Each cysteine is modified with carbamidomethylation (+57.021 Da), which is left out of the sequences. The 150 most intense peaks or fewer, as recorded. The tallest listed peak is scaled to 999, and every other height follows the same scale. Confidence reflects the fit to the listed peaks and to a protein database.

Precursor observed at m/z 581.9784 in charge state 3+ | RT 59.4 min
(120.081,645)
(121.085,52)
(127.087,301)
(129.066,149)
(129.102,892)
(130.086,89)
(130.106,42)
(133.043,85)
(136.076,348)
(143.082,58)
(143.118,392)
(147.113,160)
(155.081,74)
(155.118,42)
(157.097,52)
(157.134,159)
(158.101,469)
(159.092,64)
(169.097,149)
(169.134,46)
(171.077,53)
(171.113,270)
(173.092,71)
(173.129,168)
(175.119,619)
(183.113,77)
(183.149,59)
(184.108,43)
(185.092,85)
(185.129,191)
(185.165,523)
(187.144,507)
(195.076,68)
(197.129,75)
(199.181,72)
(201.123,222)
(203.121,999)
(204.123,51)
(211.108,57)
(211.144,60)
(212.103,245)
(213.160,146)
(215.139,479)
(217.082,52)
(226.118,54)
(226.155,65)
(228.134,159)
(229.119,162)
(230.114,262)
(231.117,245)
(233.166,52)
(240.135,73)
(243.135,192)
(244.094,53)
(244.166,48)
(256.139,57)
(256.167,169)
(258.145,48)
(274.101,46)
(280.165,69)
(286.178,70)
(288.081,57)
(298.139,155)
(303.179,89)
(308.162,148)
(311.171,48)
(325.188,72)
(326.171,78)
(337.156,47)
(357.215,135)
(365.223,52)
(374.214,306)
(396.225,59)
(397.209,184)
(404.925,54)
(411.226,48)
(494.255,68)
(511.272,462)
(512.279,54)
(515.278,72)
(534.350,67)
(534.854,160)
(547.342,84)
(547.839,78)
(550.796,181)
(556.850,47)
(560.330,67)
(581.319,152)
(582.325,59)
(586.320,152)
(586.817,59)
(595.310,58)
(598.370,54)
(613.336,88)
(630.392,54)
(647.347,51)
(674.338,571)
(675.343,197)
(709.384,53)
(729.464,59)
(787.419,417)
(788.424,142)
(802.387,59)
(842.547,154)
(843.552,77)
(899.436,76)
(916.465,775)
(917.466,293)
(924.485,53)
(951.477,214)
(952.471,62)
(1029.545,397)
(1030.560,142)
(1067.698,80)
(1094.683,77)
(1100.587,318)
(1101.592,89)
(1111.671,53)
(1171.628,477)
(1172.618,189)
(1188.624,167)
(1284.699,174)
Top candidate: MVQTIAAIELYHAQR - 0.99
Matched intensity: 39%
Cleavages seen: 11 of 14
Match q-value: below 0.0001
Annotated peaks: {"136.076": "immonium Y", "175.119": "y1", "203.121": "a2", "204.123": "a2+i", "256.139": "y4(2+)", "256.167": "internal IAA", "286.178": "internal TIA", "303.179": "y2", "357.215": "internal TIAA", "374.214": "y3", "494.255": "y4-17", "511.272": "y4", "512.279": "y4+i", "515.278": "y8(2+)", "550.796": "y9(2+)", "586.320": "y10(2+)", "586.817": "y10(2+)+i", "674.338": "y5", "675.343": "y5+i", "787.419": "y6", "788.424": "y6+i", "899.436": "y7-17", "916.465": "y7", "917.466": "y7+i", "1029.545": "y8", "1100.587": "y9", "1101.592": "y9+i", "1171.628": "y10", "1284.699": "y11"}

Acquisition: Organism: Dreissena polymorpha. Cleaved with trypsin. The spectra were recorded on Q Exactive HF.